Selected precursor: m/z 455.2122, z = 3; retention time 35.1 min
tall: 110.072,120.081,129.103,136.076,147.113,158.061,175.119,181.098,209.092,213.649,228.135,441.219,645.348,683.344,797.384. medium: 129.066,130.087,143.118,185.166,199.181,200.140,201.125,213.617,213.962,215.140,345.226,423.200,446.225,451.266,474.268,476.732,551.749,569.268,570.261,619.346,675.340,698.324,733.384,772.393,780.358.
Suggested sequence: EPGQC[+57.0215]FGHYLR
Conf.: very strong
Other candidates: nothing close
Modifications: carbamidomethylation on C5 | Theoretical neutral mass: 1362.6139 Da | Intensity explained: 27% | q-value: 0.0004 | Organism: Danio rerio | Residues whose order the peaks leave open: E1-P2, G3-Q4, C5-F6, G7-H8, Y9-L10
Annotated peaks:
immonium H	110.072
immonium F	120.081
b2-18	209.092
immonium Y	136.076
y1	175.119
y5	645.348
y3	451.266
y9^2	569.268
y7^2	476.732

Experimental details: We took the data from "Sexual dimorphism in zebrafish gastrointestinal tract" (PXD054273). The sample material stems from Danio rerio. Sample conditions: material: gastrointestinal tract. Proteins were subjected to digestion with trypsin. Run on Q Exactive HF, fragmented with HCD.